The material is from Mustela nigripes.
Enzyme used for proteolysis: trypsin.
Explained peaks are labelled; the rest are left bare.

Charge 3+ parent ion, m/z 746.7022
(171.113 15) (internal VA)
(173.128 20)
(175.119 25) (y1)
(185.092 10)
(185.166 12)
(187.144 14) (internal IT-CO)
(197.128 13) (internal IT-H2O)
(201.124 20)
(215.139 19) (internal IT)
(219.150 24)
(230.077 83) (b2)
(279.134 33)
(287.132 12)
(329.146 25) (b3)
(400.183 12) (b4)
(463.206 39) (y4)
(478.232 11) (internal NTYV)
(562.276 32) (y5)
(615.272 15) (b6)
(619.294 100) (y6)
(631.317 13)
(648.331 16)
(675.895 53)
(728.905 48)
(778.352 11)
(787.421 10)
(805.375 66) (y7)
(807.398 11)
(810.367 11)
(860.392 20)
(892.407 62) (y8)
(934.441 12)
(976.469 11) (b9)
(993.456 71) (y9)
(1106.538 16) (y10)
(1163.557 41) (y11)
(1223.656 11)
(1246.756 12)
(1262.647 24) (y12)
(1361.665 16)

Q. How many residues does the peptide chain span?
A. Residue count: 21.

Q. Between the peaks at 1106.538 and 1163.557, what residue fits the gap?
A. Gap 57.019: glycine (G), residue mass 57.021.

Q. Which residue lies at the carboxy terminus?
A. Arginine, i.e. R.

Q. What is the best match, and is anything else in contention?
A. DNVANTYVVVGITSWGVGC(cam)AR (very high)

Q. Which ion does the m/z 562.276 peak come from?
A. The signal at m/z 562.276 is annotated y5: the last 5 residues (VGCAR), charge 1+.

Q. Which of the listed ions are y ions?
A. y1, y4, y5, y6, y7, y8, y9, y10, y11 and y12.